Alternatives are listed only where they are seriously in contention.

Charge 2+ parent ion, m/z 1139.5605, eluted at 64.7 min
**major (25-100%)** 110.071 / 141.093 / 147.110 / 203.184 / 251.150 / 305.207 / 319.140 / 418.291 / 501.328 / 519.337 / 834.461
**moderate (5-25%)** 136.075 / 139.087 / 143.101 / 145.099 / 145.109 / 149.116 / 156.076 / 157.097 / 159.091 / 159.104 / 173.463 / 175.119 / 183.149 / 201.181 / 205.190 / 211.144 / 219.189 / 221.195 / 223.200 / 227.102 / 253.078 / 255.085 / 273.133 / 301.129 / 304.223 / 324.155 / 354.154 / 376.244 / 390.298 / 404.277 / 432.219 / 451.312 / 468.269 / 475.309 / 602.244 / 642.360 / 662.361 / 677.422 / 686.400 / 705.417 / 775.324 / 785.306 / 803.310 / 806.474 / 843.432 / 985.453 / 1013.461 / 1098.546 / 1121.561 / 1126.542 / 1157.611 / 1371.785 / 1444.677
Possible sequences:
1) [+304.2054]-LTWEPPEYDGGSPILHY 0.99
Mods: an iTRAQ 8-plex tag on the N-terminus; Formula: C100[13C]7H152N23[15N]O31; Theoretical neutral mass: 2277.1261 Da; Intensity explained: 50%; Cleavages seen: 9 of 16; Observed mass: 2277.106 Da; Order not shown by the fragments: P5-E7, Y8-D9, G10-S12, P13-I14, H16-Y17
Peak identities: b4 834.46, b1 418.29, y2 319.14, immonium H 110.07, b2 519.34, int(LH) 251.15, b2-H2O 501.33, b3 705.42, y5 642.36, y2-H2O 301.13, y13 1444.68, int(PPEYD) 602.24, y3 432.22, int(PI-CO) 183.15, a1 390.30, a3 677.42, y8 843.43, immonium Y 136.08, int(EPP) 324.16, immonium W 159.09, int(PI) 211.14, b7 1157.61, int(EP) 227.10

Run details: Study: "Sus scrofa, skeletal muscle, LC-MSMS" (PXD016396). Sample from Sus scrofa domesticus. The sample: run type: fraction series; strain: Duroc x Landrace x Large White crossbred; material: longissimus dorsi skeletal muscle; multiplexed diets: control (1.31% lysine), lysine deficiency (0.83% lysine), lysine rescue, pooled reference; fraction: 14. Digestion was done with trypsin. Data were collected with HCD fragmentation on Orbitrap Fusion.